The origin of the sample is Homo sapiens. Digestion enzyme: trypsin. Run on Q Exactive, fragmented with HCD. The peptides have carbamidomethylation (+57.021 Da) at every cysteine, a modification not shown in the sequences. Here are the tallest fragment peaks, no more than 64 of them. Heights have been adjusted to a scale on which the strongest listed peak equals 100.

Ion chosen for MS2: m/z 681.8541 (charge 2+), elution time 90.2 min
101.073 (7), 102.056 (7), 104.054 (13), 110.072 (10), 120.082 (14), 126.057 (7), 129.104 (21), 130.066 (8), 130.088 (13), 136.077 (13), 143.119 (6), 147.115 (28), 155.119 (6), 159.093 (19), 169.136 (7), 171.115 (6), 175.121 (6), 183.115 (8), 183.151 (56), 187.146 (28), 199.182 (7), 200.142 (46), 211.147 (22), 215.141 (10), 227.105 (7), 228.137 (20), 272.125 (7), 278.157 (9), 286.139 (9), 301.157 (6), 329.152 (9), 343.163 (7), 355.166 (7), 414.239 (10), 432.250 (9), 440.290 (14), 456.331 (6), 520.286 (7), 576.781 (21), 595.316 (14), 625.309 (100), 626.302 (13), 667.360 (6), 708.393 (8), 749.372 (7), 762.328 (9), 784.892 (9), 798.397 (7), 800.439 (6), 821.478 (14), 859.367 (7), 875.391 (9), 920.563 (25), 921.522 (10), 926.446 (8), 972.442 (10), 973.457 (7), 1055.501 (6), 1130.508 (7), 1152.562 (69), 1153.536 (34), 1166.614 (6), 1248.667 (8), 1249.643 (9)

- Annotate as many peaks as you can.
  147.115 = y1+ +K, 278.157 = y2+ +M, 520.286 = y4+ +EL, 667.360 = y5+ +F, 798.397 = y6+ +M, 926.446 = y7+ +Q, 1055.501 = y8+ +E, 1152.562 = y9+ +P, 576.781 = y9++, 625.309 = y10++ +P, 211.147 = b2+ +LP, 129.104 = y1-H2O+, 130.088 = y1-NH3+, 183.151 = a2+, 227.105 = int PE, 355.166 = int PEQ, 101.073 = immonium Q, 102.056 = immonium E, 104.054 = immonium M, 120.082 = immonium F

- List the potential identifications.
  LPPEQMFELMK
ID confidence: secure, 99%

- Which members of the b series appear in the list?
  b2.